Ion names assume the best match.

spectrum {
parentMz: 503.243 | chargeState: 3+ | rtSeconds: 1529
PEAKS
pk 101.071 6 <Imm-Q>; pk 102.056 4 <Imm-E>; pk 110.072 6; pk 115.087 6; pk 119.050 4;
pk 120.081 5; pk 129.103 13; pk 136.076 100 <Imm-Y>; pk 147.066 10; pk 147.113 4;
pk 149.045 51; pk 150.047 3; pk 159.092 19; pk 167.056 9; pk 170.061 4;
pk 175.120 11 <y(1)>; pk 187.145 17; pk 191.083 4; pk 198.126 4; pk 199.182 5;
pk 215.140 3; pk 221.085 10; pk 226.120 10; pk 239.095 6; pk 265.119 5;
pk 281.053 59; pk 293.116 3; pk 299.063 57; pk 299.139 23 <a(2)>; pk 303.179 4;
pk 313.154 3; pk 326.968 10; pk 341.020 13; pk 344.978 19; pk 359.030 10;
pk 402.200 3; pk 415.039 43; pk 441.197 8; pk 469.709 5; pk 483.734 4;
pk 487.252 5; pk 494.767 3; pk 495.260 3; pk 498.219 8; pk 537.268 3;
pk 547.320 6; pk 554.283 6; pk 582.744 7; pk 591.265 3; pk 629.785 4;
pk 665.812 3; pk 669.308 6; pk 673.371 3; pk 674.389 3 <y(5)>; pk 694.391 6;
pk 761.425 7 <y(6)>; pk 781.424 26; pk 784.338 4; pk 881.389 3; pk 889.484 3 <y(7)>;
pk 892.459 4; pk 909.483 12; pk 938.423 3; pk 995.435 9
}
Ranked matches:
1. YYEYQSELEKR, 90%
PTMs: none | Elemental formula: C68H98N16O23 | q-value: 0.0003 | Source protein: Large ribosomal subunit protein mL46 (MRPL17, P36528) | Taxon: Saccharomyces cerevisiae
Probable co-eluting peptide: YYWGGPDDNHQR (3+), giving 303.179 is y(2) | 554.283 is y(4) | 669.308 is y(5) | 784.338 is y(6) | 881.389 is y(7) | 995.435 is y(9)

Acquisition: The sample was prepared from Saccharomyces cerevisiae. Conditions of this sample: material: mitochondria; genotype: wild type; method: Orbitrap Exploris 480, DDA positive mode. The digest was prepared with trypsin. Precursors were fragmented using HCD.